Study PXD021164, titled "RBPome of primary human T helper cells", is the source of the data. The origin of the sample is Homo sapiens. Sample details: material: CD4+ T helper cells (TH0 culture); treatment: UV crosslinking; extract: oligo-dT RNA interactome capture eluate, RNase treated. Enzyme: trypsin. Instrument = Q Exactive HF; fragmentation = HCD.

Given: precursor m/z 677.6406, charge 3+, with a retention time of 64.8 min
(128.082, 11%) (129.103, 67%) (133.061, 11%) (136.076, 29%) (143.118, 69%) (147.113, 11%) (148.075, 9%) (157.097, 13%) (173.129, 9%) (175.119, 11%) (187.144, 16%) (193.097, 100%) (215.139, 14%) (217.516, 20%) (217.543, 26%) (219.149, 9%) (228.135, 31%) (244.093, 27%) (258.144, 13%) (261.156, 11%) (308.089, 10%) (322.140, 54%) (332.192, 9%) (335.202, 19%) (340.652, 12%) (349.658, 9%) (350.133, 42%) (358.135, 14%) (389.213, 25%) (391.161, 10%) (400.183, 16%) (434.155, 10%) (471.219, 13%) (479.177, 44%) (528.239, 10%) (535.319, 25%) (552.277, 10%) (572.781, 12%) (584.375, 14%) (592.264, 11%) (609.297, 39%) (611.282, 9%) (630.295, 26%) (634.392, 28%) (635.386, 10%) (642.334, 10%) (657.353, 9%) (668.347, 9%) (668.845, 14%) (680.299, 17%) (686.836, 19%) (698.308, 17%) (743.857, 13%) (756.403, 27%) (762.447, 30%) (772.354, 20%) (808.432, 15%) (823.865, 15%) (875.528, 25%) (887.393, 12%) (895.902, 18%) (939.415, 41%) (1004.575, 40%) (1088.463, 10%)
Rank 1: [Carbamidomethyl]-IGGDAGTSLNSNDYGYGGQK
Certainty: 0.70
Observed mass: 2029.900 Da
Explained peaks: y1 147.113 | y3 332.192 | y4 389.213 | y5 552.277 | y6 609.297 | y7 772.354 | y8 887.393 | y10 1088.463 | b2 228.135 | b4 400.183 | b5 471.219 | b6 528.239 | y1-H2O 129.103 | y2-NH3 258.144 | y6-NH3 592.264 | b7-H2O 611.282 | b8-H2O 698.308 | a1 143.118 | int GDA 244.093 | immonium Y 136.076